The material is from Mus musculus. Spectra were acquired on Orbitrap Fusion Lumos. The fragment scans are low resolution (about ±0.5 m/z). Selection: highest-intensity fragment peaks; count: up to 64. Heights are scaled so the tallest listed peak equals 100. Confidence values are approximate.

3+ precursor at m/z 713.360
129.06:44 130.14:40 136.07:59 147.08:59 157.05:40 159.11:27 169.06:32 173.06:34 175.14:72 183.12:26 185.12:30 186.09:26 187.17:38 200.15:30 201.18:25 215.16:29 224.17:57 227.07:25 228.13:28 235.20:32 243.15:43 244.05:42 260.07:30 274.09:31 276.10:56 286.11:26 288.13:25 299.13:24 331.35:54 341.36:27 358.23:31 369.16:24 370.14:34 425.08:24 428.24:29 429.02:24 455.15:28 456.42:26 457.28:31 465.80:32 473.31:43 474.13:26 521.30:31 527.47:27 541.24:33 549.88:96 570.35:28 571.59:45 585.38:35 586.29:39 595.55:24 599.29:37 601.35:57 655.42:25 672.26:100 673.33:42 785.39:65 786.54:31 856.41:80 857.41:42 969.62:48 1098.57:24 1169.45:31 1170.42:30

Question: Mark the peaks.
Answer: {"y1-H2O": 129.06, "y1": 147.08, "b2": 173.06, "y2 or b3": 260.07, "b6 2+": 286.11, "b11 2+": 541.24, "y5": 599.29, "y7": 856.41, "y7 isotope": 857.41}

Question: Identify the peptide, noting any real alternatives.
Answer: GDSDVPEVPPSSDRTPEILK, 0.85 or [Acetyl]-SLNLKSLLEELASQLDS[Phospho]R, 0.10
The evidence is split between these peptides.

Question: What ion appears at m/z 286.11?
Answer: The signal at m/z 286.11 corresponds to b6 2+, namely the first 6 residues (GDSDVP), charge 2+.

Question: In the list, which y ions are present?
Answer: y1, y5 and y7.

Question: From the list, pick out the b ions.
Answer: b2, b6 and b11.